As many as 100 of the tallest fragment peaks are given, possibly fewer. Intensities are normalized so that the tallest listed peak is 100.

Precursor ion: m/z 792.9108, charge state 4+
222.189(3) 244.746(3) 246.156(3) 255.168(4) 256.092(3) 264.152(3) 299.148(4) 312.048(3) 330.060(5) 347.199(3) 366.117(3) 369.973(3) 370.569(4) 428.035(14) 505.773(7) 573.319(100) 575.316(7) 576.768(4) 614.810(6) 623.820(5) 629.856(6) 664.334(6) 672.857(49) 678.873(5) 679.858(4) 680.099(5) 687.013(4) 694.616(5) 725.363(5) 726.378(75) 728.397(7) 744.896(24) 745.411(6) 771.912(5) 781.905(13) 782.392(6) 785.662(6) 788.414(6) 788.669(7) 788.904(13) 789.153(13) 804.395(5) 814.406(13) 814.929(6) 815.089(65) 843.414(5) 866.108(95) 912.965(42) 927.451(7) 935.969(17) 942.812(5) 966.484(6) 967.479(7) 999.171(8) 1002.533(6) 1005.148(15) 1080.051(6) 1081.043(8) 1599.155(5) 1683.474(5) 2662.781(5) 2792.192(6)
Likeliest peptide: (+27.99)-LLAERDQRPSISFPADLTSQRADPMVAR
Probability correct: 35%
Neutral mass: 3167.614 Da
Peak identities:
ion	m/z
y2	246.156
y5	573.319
y12++	672.857
y20++	1080.051
y22+++	815.089
b2	255.168
b6	726.378
b8++	505.773
b16++	912.965
b23+++	866.108
p-H2O++++	788.414
p-H2O++++ isotope	788.669

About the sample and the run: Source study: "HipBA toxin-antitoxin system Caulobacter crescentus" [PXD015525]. Source species: Caulobacter vibrioides NA1000. Cells lysed by pressure disruption, TCA/acetone protein precipitation, Lys-C/trypsin digestion, SCX fractionation, Fe-IMAC phosphopeptide enrichment; nano-LC C18 reversed phase, Q Exactive data-dependent MS/MS, positive mode. The sample: strain: NA1000; material: cells; genotype: wild type; time: exponential phase; medium: PYE; extract: SCX fraction, IMAC phosphopeptide enrichment. Protein digestion was performed with trypsin. Spectra were recorded on Q Exactive using HCD fragmentation.